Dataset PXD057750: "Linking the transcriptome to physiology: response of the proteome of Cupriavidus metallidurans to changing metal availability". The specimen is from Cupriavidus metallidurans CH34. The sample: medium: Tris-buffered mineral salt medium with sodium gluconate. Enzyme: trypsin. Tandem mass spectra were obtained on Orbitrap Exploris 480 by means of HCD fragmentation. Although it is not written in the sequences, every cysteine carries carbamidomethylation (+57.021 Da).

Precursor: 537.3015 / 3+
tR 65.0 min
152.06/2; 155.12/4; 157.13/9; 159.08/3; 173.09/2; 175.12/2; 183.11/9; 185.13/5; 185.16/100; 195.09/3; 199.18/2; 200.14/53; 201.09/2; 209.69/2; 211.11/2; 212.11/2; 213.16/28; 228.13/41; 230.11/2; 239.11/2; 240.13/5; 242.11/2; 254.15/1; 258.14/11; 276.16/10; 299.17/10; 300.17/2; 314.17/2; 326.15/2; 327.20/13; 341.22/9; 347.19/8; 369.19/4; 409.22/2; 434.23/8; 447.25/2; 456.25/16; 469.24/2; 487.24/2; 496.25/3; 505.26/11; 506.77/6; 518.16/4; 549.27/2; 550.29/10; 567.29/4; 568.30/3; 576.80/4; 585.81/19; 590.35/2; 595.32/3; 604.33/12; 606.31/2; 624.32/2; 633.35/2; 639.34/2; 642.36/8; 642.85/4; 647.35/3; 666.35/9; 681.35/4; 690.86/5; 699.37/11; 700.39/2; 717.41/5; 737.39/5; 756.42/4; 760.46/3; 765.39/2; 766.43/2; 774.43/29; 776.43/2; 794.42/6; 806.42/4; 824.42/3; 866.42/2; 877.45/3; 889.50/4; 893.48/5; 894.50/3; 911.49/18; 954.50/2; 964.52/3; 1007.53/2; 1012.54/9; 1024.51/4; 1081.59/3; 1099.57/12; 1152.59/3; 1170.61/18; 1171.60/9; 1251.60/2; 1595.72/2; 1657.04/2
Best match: VINIASTHGLVASAEK - 99%
Molecular formula: C70H120N20O23
Calculated mass: 1608.8835 Da
Share of listed intensity explained: 77%
Cleavages seen: 13 of 15
Protein match: D-beta-hydroxybutyrate dehydrogenase (bdhA, Q1LP84)
Residues: 135-150
Species: Cupriavidus metallidurans
Annotation: [(157.13, "int IA-CO"), (159.08, "int AS"), (173.09, "int AE-CO"), (185.13, "int IA"), (185.16, "a2"), (195.09, "int HG"), (200.14, "int IN-CO"), (201.09, "int AE"), (213.16, "b2"), (228.13, "int IN"), (230.11, "int ASA"), (239.11, "int TH"), (258.14, "y2-H2O"), (276.16, "y2"), (299.17, "int NIA"), (326.15, "int STH"), (327.20, "b3"), (341.22, "int INI"), (347.19, "y3"), (409.22, "int THGL"), (434.23, "y4"), (447.25, "b9++"), (456.25, "y9++"), (487.24, "y5-H2O"), (505.26, "y5"), (506.77, "y10++"), (550.29, "y11++"), (576.80, "y12-H2O++"), (585.81, "y12++"), (604.33, "y6"), (633.35, "y13-H2O++"), (642.36, "y13++"), (690.86, "y14-NH3++"), (699.37, "y14++"), (700.39, "y7-NH3"), (717.41, "y7"), (756.42, "y8-H2O"), (774.43, "y8"), (893.48, "b9"), (911.49, "y9"), (1012.54, "y10"), (1099.57, "y11"), (1152.59, "y12-H2O"), (1170.61, "y12")]